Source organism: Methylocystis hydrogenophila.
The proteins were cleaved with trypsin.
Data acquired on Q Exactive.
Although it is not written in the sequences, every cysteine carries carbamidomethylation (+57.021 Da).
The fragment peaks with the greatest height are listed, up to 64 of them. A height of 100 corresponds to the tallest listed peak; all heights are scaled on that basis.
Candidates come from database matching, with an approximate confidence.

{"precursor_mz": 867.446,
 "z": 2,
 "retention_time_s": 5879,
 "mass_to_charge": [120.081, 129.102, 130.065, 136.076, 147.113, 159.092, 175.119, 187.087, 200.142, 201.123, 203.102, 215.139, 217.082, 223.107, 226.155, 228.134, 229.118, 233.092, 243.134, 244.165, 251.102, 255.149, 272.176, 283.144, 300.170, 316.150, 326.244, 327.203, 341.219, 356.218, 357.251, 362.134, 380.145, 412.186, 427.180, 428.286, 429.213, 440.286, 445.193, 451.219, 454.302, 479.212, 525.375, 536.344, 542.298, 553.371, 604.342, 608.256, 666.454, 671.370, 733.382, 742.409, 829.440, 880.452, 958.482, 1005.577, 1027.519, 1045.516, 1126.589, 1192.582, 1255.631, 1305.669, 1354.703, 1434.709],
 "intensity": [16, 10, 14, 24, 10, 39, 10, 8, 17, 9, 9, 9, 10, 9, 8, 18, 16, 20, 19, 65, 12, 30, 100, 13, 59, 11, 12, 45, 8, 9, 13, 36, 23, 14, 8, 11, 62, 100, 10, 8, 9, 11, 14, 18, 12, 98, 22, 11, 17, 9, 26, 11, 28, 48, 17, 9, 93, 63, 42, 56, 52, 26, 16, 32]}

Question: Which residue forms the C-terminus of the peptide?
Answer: K = lysine.

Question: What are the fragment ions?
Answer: y1 at 147.113; y2 at 244.165; y3 at 357.251; y4 at 428.286; y6 at 671.370; y7 at 742.409; y8 at 829.440; y9 at 958.482; y10 at 1045.516; y11 at 1192.582; y12 at 1305.669; y13 at 1434.709; b2 at 300.170; b3 at 429.213; b4 at 542.298; y1-H2O at 129.102; y2-H2O at 226.155; a2 at 272.176; int LE-CO at 215.139; int SE at 217.082; int LE at 243.134; int LEL at 356.218; immonium F at 120.081; immonium W at 159.092

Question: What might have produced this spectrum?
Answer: WLELFSESANEALPK
Assignment confidence: 90%